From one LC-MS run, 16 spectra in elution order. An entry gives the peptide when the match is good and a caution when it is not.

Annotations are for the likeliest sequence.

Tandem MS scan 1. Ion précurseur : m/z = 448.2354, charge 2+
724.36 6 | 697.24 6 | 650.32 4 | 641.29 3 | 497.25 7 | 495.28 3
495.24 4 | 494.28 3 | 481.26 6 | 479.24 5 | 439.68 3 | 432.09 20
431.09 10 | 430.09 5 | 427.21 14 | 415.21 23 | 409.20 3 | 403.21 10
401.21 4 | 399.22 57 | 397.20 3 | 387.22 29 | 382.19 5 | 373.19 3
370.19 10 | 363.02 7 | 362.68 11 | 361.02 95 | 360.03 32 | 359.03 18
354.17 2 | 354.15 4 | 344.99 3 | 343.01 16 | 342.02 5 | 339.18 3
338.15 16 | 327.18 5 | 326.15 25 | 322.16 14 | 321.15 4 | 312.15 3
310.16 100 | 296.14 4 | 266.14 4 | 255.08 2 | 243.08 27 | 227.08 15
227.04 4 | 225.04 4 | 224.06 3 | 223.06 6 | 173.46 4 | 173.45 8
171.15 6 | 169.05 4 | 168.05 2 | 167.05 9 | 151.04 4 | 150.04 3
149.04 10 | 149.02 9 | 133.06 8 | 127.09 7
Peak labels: no assignments
Potential peptides: unassigned

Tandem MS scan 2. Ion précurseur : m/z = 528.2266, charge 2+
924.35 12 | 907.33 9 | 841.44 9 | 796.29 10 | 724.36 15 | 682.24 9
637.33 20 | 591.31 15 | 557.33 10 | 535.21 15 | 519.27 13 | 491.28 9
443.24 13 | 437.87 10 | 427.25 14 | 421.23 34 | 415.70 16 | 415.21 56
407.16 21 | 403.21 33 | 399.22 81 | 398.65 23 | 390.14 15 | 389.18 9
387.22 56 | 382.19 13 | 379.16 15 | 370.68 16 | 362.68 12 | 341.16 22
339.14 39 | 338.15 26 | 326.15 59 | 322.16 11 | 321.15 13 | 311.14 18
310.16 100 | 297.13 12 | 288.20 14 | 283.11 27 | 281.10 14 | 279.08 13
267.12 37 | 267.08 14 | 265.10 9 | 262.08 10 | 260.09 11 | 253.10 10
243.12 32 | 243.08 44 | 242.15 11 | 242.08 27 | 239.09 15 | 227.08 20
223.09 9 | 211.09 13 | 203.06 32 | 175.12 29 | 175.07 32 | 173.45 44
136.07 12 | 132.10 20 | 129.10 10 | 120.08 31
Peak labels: 132.10 y1 | 203.06 b2 | 260.09 b3 | 407.16 b4 | 535.21 b5 | 682.24 b6 | 796.29 b7 | 924.35 b8 | 242.15 y2-H2O | 242.08 b3-H2O | 907.33 b8-NH3 | 175.07 a2 | 379.16 a4 | 120.08 imm F
Potential peptides: {"DSGFQM(+15.99)NQL": "95%"}
Chemical formula: C43H66N12O17S
Cleavages seen: 7 of 8
Specificity: one end was not made by the enzyme

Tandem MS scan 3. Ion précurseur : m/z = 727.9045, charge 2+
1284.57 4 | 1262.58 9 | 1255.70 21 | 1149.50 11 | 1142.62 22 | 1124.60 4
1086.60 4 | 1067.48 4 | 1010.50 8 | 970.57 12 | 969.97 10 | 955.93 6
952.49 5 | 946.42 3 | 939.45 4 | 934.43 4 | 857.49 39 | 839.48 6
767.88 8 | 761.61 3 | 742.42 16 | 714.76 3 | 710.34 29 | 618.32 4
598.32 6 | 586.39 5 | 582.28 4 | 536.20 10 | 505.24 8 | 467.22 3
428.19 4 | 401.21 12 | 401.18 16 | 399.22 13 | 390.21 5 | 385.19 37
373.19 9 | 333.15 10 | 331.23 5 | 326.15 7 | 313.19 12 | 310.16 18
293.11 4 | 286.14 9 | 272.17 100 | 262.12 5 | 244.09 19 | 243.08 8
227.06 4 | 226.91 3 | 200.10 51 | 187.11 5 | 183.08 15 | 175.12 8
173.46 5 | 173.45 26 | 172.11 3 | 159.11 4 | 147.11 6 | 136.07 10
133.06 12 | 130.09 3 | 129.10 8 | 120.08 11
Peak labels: 147.11 y1 | 331.23 y3 | 857.49 y7 | 970.57 y8 | 1142.62 y10 | 1255.70 y11 | 200.10 b2 | 313.19 b3 | 598.32 b6 | 129.10 y1-H2O | 130.09 y1-NH3 | 1124.60 y10-H2O | 183.08 b2-NH3 | 467.22 b5-H2O | 172.11 a2 | 286.14 int LGD | 428.19 int PW(+15.99)Q
Potential peptides: {"AQLGDLPW(+15.99)QVAIK": "50%", "AQLGDLP(+15.99)WQVAIK": "20%"}

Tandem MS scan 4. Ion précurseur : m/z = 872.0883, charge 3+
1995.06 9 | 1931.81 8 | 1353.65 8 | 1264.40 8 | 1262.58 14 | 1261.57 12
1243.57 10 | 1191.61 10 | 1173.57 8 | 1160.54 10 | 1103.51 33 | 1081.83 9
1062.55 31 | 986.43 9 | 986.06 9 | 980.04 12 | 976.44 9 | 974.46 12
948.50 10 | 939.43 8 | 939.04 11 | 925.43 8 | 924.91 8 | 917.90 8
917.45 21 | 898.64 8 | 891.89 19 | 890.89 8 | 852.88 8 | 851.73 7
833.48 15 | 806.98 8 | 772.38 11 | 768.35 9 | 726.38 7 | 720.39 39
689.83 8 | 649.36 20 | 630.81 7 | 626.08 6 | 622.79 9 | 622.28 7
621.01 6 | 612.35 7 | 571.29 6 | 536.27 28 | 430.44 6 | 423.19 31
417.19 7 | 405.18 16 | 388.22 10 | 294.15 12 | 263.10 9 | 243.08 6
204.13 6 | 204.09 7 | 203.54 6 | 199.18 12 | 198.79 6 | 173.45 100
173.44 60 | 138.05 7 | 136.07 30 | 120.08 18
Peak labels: 294.15 y2 | 423.19 y3 | 536.27 y4 | 649.36 y5 | 720.39 y6 | 833.48 y7 | 948.50 y8 | 1062.55 y9 | 917.45 b7 | 1103.51 b9 | 1160.54 b10 | 1261.57 b11 | 405.18 y3-H2O | 1173.57 y10-NH3 | 1243.57 b11-H2O | 768.35 b13-NH3++ | 199.18 a2 | 120.08 imm F | 136.07 imm Y | 1262.58 b11 iso1
Potential peptides: {"IIFHENYN(+0.98)AGTYQNDIALIEM(+15.99)K": "95%"}
Chemical formula: C117H176N28O38S
Cleavages seen: 12 of 21

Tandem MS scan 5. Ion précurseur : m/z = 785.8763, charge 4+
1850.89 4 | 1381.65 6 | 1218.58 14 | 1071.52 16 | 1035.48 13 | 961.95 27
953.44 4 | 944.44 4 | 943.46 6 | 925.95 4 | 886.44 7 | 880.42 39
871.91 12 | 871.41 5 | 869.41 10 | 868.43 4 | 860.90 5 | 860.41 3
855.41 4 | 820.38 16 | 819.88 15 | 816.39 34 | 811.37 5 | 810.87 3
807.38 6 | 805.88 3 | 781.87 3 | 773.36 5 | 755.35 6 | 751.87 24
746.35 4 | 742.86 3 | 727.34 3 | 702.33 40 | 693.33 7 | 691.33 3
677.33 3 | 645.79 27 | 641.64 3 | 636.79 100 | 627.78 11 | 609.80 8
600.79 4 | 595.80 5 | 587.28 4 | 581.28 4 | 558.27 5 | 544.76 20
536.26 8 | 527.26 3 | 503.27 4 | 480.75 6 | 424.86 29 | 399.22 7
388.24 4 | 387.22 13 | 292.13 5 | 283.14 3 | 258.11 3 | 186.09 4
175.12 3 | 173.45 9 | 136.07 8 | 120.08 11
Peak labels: 175.12 y1 | 388.24 y3 | 503.27 y4 | 944.44 y9 | 544.76 y11++ | 645.79 y12++ | 702.33 y13++ | 751.87 y14++ | 816.39 y15++ | 880.42 y16++ | 587.28 y16+++ | 961.95 y17++ | 641.64 y17+++ | 1035.48 y18++ | 558.27 b5 | 773.36 b8 | 886.44 b9 | 943.46 b10 | 1071.52 b11 | 536.26 b11++ | 1218.58 b12 | 609.80 b12++ | 1381.65 b13 | 691.33 b13++ | 755.35 b14++ | 819.88 b15++ | 869.41 b16++ | 1850.89 b17 | 925.95 b17++ | 636.79 y12-H2O++ | 693.33 y13-H2O++ | 742.86 y14-H2O++ | 807.38 y15-H2O++ | 871.41 y16-H2O++ | 871.91 y16-NH3++ | 953.44 y17-NH3++ | 868.43 b9-H2O | 527.26 b11-H2O++ | 600.79 b12-H2O++ | 746.35 b14-H2O++ | 810.87 b15-H2O++ | 811.37 b15-NH3++ | 860.41 b16-H2O++ | 860.90 b16-NH3++ | 186.09 int GQ | 258.11 int QE | 292.13 int YQ | 120.08 imm F | 136.07 imm Y | 820.38 b15++ iso1
Potential peptides: {"FSSHVGGTLGQFYQEVLW(+15.99)GSPAASDDGRR": "90%"}
Chemical formula: C138H202N40O45
Cleavages seen: 16 of 28

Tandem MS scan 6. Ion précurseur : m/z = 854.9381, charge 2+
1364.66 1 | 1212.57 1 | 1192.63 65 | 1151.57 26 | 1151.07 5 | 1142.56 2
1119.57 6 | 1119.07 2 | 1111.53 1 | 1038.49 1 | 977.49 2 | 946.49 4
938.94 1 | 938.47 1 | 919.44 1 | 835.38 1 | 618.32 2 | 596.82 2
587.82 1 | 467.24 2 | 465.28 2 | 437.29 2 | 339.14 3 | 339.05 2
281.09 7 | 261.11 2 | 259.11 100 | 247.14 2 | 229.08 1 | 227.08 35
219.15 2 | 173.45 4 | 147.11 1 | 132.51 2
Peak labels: no assignments
Potential peptides: not identified

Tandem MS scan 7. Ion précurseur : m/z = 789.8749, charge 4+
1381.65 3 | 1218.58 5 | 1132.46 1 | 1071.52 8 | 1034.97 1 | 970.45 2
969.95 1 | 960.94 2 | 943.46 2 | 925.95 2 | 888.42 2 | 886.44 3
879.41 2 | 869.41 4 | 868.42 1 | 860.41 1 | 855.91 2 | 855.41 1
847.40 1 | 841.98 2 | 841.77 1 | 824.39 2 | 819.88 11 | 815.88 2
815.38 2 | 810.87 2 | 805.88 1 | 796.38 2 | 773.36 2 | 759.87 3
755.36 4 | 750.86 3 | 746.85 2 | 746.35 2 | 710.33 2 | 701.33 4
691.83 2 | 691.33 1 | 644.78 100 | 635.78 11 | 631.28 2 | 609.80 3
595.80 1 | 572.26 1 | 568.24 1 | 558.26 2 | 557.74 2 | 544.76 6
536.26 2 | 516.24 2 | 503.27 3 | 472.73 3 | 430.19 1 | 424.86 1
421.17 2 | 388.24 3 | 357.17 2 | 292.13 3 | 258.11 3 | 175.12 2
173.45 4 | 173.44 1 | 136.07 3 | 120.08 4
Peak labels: 175.12 y1 | 388.24 y3 | 503.27 y4 | 847.40 y8 | 472.73 y9++ | 516.24 y10++ | 544.76 y11++ | 710.33 y13++ | 759.87 y14++ | 824.39 y15++ | 888.42 y16++ | 969.95 y17++ | 773.36 b8 | 886.44 b9 | 943.46 b10 | 1071.52 b11 | 536.26 b11++ | 1218.58 b12 | 609.80 b12++ | 1381.65 b13 | 691.33 b13++ | 755.36 b14++ | 819.88 b15++ | 869.41 b16++ | 925.95 b17++ | 644.78 y12-H2O++ | 701.33 y13-H2O++ | 750.86 y14-H2O++ | 815.38 y15-H2O++ | 879.41 y16-H2O++ | 960.94 y17-H2O++ | 868.42 b9-H2O | 746.35 b14-H2O++ | 746.85 b14-NH3++ | 810.87 b15-H2O++ | 860.41 b16-H2O++ | 258.11 int QE | 292.13 int YQ | 357.17 int QEV | 421.17 int YQE | 568.24 int FYQE | 120.08 imm F | 136.07 imm Y | 691.83 b13++ iso1 | 815.88 y15-H2O++ iso1 | 970.45 y17++ iso1
Potential peptides: {"FSSHVGGTLGQFYQEVLW(+31.99)GSPAASDDGRR": "90%"}
Chemical formula: C138H202N40O46
Cleavages seen: 17 of 28

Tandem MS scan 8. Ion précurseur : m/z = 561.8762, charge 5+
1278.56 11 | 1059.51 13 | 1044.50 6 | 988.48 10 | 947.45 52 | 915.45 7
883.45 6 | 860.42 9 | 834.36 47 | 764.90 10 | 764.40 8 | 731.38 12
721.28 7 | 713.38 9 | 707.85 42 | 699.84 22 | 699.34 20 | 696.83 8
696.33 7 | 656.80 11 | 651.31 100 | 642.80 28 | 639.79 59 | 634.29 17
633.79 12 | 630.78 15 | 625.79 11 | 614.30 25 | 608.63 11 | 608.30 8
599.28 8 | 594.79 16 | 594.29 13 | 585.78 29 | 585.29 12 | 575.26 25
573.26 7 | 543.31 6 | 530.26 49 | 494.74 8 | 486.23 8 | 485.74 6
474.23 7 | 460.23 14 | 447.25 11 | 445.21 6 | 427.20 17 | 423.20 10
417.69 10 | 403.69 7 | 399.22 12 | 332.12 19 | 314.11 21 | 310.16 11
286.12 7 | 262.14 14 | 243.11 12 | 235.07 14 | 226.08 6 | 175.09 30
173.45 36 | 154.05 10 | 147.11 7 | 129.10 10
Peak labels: 147.11 y1 | 262.14 y2 | 447.25 y4 | 731.38 y6 | 860.42 y7 | 988.48 y8 | 494.74 y8++ | 1059.51 y9 | 530.26 y9++ | 594.29 y10++ | 651.31 y11++ | 707.85 y12++ | 764.40 y13++ | 575.26 b10++ | 1278.56 b11 | 639.79 b11++ | 696.33 b12++ | 129.10 y1-H2O | 485.74 y8-H2O++ | 486.23 y8-NH3++ | 585.29 y10-H2O++ | 585.78 y10-NH3++ | 642.80 y11-NH3++ | 699.34 y12-NH3++ | 630.78 b11-H2O++ | 243.11 int NQ | 594.79 y10++ iso1 | 696.83 b12++ iso1 | 699.84 y12-NH3++ iso1 | 764.90 y13++ iso1
Potential peptides: {"SMGGKEDLIW(+31.99)ELLNQAQEHFGKDK": "50%", "SM(+31.99)GGKEDLIWELLNQAQEHFGKDK": "30%"}

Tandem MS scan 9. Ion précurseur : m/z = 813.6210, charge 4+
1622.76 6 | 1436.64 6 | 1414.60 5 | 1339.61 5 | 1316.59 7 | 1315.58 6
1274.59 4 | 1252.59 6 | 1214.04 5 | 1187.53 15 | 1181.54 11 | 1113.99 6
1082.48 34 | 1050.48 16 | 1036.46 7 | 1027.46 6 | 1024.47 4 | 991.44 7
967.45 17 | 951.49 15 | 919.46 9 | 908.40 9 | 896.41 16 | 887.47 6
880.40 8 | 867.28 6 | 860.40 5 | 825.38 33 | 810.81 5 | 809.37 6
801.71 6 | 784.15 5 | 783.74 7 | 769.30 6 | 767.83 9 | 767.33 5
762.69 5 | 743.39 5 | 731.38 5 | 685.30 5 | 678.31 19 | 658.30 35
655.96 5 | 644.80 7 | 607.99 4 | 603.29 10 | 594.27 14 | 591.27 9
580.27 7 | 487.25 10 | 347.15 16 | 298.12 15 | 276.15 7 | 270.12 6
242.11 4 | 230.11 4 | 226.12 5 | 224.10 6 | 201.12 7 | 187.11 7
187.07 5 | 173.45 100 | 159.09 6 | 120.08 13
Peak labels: 276.15 y2 | 591.27 y4 | 678.31 y5 | 825.38 y6 | 896.41 y7 | 967.45 y8 | 1082.48 y9 | 1181.54 y10 | 1252.59 y11 | 1339.61 y12 | 769.30 b6 | 1050.48 b9 | 1187.53 b10 | 594.27 b10++ | 1315.58 b11 | 658.30 b11++ | 767.33 b12++ | 908.40 b15++ | 1214.04 b22++ | 991.44 b17-H2O++ | 187.07 int DA | 224.10 int GPS-H2O | 226.12 int PQ | 242.11 int GPS | 120.08 imm F | 159.09 imm W | 767.83 b12++ iso1 | 1316.59 b11 iso1
Potential peptides: {"DGWHSWPIAHQW(+31.99)PQGPSAVDAAFSWEEK": "90%"}
Chemical formula: C150H199N39O44
Cleavages seen: 16 of 27

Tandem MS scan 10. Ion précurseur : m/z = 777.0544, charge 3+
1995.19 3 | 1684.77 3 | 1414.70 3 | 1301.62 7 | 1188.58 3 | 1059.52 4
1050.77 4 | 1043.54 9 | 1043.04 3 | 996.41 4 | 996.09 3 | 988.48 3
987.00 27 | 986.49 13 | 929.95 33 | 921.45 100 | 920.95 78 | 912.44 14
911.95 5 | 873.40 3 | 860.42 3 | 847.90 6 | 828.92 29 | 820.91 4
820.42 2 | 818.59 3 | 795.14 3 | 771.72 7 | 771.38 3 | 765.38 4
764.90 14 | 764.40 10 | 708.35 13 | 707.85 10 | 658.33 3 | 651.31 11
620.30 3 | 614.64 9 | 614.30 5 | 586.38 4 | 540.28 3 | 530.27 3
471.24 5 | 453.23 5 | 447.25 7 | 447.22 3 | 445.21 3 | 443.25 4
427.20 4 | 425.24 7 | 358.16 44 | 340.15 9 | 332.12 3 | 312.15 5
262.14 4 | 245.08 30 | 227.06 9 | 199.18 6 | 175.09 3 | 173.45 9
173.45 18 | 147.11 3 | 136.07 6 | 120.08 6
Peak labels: 147.11 y1 | 262.14 y2 | 447.25 y4 | 860.42 y7 | 988.48 y8 | 1059.52 y9 | 530.27 y9++ | 1301.62 y11 | 651.31 y11++ | 1414.70 y12 | 707.85 y12++ | 764.40 y13++ | 828.92 y14++ | 929.95 y15++ | 986.49 y16++ | 1043.04 y17++ | 245.08 b2 | 358.16 b3 | 471.24 b4 | 920.95 y15-H2O++ | 227.06 b2-H2O | 340.15 b3-H2O | 453.23 b4-H2O | 443.25 a4 | 771.38 parent-NH3+++ | 332.12 int W(+15.99)E | 427.20 int IW(+15.99)E-H2O | 445.21 int IW(+15.99)E | 120.08 imm F | 708.35 y12++ iso1 | 764.90 y13++ iso1 | 771.72 parent-NH3+++ iso1 | 921.45 y15-H2O++ iso1 | 987.00 y16++ iso1
Potential peptides: {"EDLIW(+15.99)ELLNQAQEHFGKDK": "90%"}
Chemical formula: C104H157N27O34
Cleavages seen: 13 of 18

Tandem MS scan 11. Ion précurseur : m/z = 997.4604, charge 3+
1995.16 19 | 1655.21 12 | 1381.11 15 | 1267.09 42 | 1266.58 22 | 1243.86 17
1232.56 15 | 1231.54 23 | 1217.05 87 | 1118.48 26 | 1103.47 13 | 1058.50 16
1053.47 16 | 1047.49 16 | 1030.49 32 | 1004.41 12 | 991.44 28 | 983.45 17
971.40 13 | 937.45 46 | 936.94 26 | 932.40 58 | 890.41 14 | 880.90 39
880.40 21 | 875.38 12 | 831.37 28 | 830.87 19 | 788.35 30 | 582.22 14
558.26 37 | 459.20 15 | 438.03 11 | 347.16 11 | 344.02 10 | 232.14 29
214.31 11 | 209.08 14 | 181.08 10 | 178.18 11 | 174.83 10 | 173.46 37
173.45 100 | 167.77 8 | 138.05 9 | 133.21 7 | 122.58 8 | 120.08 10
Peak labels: 232.14 y2 | 347.16 y3 | 788.35 y8 | 875.38 y9 | 932.40 y10 | 1118.48 y11 | 1217.05 y23++ | 1266.58 y24++ | 890.41 y25+++ | 459.20 b4 | 558.26 b5 | 830.87 b15++ | 880.40 b16++ | 936.94 b17++ | 1058.50 b19++ | 991.44 parent-H2O+++ | 120.08 imm F | 831.37 b15++ iso1 | 880.90 b16++ iso1 | 937.45 b17++ iso1 | 1267.09 y24++ iso1
Potential peptides: {"FSSHVGGTLGQFYQEVLWGSPAASDDGR, carrying a sodium ion in place of a proton (+21.982 Da) at an undetermined site": "40%"}

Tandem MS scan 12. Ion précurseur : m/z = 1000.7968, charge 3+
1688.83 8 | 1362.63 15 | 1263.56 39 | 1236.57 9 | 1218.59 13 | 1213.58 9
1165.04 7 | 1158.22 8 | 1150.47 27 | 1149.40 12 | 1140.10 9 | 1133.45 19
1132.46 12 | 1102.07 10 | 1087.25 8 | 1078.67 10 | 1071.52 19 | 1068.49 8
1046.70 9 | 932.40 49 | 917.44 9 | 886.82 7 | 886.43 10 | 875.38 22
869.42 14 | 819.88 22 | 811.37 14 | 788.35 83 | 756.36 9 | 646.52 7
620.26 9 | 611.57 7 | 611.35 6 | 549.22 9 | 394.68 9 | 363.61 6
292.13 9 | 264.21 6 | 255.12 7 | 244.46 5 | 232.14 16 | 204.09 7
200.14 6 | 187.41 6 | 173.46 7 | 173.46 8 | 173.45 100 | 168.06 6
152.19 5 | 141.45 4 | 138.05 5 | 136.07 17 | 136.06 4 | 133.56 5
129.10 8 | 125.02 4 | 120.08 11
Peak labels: 232.14 y2 | 549.22 y5 | 620.26 y6 | 788.35 y8 | 394.68 y8++ | 875.38 y9 | 932.40 y10 | 1150.47 y11 | 1263.56 y12 | 1362.63 y13 | 1165.04 y21++ | 886.43 b9 | 1071.52 b11 | 1218.59 b12 | 819.88 b15++ | 869.42 b16++ | 1132.46 y11-H2O | 1133.45 y11-NH3 | 811.37 b15-NH3++ | 917.44 b17-NH3++ | 292.13 int YQ | 120.08 imm F | 136.07 imm Y
Potential peptides: {"FSSHVGGTLGQFYQEVLW(+31.99)GSPAASDDGR": "40%"}

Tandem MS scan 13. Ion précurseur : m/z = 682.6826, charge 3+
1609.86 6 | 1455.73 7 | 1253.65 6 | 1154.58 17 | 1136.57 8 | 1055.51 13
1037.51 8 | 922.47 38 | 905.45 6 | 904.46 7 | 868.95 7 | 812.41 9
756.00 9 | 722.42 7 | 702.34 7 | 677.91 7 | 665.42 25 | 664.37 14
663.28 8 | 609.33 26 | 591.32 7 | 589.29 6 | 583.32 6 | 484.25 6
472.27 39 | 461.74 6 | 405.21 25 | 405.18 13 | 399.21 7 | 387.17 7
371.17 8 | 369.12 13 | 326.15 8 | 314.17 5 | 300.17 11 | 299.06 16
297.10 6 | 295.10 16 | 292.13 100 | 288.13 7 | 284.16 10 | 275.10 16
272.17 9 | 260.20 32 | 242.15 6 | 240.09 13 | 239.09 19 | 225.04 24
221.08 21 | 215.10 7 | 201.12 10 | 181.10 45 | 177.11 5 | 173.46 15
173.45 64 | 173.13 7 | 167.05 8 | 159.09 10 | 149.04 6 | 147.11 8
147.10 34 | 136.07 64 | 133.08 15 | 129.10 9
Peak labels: 147.11 y1 | 260.20 y2 | 472.27 y4 | 609.33 y5 | 722.42 y6 | 1055.51 y8 | 1154.58 y9 | 1253.65 y10 | 292.13 b2 | 405.21 b3 | 129.10 y1-H2O | 591.32 y5-H2O | 922.47 y7-H2O | 461.74 y7-H2O++ | 1037.51 y8-H2O | 1136.57 y9-H2O | 812.41 y13-H2O++ | 868.95 y14-H2O++ | 275.10 b2-NH3 | 173.13 int TV-CO | 201.12 int TV | 215.10 int VD | 242.15 int QI | 272.17 int IW-CO | 288.13 int WT | 300.17 int IW | 314.17 int VVD | 136.07 imm Y | 159.09 imm W
Potential peptides: {"YQIWTTVVDW(+31.99)IHPDLK": "90%"}
Chemical formula: C97H140N22O27
Cleavages seen: 10 of 15

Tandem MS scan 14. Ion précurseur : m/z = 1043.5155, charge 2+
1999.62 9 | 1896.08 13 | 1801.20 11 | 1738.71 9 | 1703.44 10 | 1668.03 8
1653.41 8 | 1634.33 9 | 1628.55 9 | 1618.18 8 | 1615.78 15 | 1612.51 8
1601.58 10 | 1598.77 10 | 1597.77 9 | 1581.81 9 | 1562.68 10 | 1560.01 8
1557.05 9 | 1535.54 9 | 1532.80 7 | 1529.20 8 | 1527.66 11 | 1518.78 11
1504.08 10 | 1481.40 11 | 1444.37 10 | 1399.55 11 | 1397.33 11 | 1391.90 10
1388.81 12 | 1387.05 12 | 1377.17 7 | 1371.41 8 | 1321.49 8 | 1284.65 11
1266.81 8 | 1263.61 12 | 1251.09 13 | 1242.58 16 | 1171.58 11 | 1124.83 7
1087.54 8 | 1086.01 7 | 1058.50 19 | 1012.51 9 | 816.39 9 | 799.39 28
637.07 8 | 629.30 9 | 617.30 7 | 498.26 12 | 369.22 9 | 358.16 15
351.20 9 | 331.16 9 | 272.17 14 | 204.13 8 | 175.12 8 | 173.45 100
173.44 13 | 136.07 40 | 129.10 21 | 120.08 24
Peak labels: 204.13 y2 | 351.20 y3 | 617.30 y5 | 816.39 y7 | 1058.50 y9 | 1171.58 y10 | 1284.65 y11 | 1615.78 y13 | 358.16 b3 | 1598.77 b13 | 129.10 y1-H2O | 1597.77 y13-H2O | 120.08 imm F
Potential peptides: {"EDLIW(+15.99)ELLNQAQEHFGK": "75%"}

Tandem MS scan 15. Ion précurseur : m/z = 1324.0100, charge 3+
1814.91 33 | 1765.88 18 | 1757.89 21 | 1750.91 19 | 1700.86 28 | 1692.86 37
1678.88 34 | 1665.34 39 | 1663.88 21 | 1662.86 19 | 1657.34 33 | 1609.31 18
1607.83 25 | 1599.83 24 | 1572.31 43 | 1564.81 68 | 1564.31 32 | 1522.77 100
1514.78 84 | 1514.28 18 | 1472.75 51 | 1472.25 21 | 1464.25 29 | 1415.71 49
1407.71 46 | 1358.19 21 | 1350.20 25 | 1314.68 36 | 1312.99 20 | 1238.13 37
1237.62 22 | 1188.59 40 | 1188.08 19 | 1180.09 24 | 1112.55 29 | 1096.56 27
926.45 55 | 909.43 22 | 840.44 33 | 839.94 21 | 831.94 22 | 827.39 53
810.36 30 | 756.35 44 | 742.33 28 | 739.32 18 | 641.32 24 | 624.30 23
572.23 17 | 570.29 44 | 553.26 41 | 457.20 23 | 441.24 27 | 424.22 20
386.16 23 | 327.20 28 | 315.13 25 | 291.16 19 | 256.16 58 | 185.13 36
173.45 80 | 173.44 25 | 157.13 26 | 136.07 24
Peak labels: 291.16 y3 | 1112.55 y10 | 1678.88 y15 | 839.94 y15++ | 1188.08 y21++ | 1237.62 y22++ | 1358.19 y25++ | 1415.71 y26++ | 1472.25 y27++ | 1522.77 y28++ | 1572.31 y29++ | 1607.83 y30++ | 1665.34 y31++ | 1700.86 y32++ | 185.13 b2 | 256.16 b3 | 327.20 b4 | 441.24 b5 | 570.29 b6 | 641.32 b7 | 756.35 b8 | 827.39 b9 | 926.45 b10 | 1514.28 y28-NH3++ | 424.22 b5-NH3 | 553.26 b6-NH3 | 624.30 b7-NH3 | 739.32 b8-NH3 | 810.36 b9-NH3 | 909.43 b10-NH3 | 157.13 a2 | 315.13 int ANE | 386.16 int AANE | 136.07 imm Y | 840.44 y15++ iso1 | 1188.59 y21++ iso1 | 1238.13 y22++ iso1 | 1472.75 y27++ iso1
Potential peptides: {"AIAANEADAVTLDAGLVYDAYLAPNNLKP(+15.99)VVAEFYGSK": "15%", "AIAANEADAVTLDAGLVYDAYLAP(+15.99)NNLKPVVAEFYGSK": "15%"}

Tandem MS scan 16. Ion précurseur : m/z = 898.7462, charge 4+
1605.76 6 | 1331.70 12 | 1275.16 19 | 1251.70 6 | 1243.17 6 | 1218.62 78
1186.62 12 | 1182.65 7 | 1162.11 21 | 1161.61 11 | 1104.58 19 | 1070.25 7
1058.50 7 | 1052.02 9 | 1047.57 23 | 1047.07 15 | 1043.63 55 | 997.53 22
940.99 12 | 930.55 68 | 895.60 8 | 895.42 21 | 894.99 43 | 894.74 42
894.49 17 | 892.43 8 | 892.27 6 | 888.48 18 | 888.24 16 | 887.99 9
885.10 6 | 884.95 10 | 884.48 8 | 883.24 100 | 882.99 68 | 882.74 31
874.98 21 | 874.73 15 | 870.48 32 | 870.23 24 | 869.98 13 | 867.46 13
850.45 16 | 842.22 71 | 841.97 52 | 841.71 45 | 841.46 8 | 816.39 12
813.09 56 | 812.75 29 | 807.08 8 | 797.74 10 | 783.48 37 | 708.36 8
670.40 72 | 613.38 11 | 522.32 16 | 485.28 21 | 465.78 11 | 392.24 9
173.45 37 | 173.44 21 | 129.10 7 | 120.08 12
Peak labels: 485.28 y4 | 613.38 y5 | 670.40 y6 | 783.48 y7 | 392.24 y7++ | 930.55 y8 | 465.78 y8++ | 1043.63 y9 | 522.32 y9++ | 841.71 y28++++ | 867.46 b14++ | 940.99 b15++ | 997.53 b16++ | 1047.07 b17++ | 1104.58 b18++ | 1161.61 b19++ | 1218.62 b20++ | 812.75 b20+++ | 1275.16 b21++ | 850.45 b21+++ | 1331.70 b22++ | 882.74 parent-CH4SO++++ | 894.49 parent-NH3++++ | 120.08 imm F | 813.09 b20+++ iso1 | 841.97 y28++++ iso1 | 842.22 y28++++ iso2 | 882.99 parent-CH4SO++++ iso1 | 883.24 parent-CH4SO++++ iso2 | 894.74 parent-NH3++++ iso1 | 894.99 parent-NH3++++ iso2 | 1047.57 b17++ iso1 | 1162.11 b19++ iso1
Potential peptides: {"LN(+0.98)SQRLVFNRPFLM(+15.99)FIVDNNILFLGKVNRP": "55%", "LNSQRLVFN(+0.98)RPFLM(+15.99)FIVDNNILFLGKVNRP": "20%", "LN(+0.98)SQRLVFNRP(+15.99)FLMFIVDNNILFLGKVNRP": "5%"}

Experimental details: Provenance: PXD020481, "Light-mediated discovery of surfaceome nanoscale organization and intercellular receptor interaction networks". Development of LUX-MS, a light-triggered singlet oxygen generator proximity-labelling method for mapping cell surface protein interactions. These runs are the in vitro calibration experiment: SOG-coupled human transferrin was illuminated or kept in the dark, with or without biocytin-hydrazide, to find the light-induced amino acid modifications and their capture by hydrazide. Sample details: organism: Homo sapiens; material: purified holo-transferrin coupled to thiorhodamine singlet oxygen generator; biocytin-hydrazide: 5 mM; method: nanoLC reversed phase C18, Orbitrap Fusion Lumos, data-dependent acquisition. The enzyme used for digestion was trypsin. Spectra were acquired by HCD fragmentation.